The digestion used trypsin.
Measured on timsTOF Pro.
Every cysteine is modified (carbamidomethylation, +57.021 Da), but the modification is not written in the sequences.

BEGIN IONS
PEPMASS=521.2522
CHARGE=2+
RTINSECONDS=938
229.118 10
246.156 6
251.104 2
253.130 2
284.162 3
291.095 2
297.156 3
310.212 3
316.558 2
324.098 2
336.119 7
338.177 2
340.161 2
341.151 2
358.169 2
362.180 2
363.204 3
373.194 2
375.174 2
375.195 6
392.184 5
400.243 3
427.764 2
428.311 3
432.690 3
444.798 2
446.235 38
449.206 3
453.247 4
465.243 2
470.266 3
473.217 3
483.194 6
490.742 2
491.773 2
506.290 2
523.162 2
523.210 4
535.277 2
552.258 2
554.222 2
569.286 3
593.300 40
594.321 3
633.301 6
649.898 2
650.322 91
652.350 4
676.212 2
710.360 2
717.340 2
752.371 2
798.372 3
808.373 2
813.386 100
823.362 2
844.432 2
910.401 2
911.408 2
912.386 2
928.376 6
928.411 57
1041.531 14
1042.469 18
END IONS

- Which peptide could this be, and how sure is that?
  IDYGFAEAR, 99%

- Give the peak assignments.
  246.156: y2 | 375.195: y3 | 446.235: y4 | 593.300: y5 | 297.156: y5²⁺ | 650.322: y6 | 813.386: y7 | 928.411: y8 | 229.118: b2 | 392.184: b3 | 449.206: b4 | 358.169: y3-NH3 | 633.301: y6-NH3 | 910.401: y8-H2O | 911.408: y8-NH3 | 336.119: DYG internal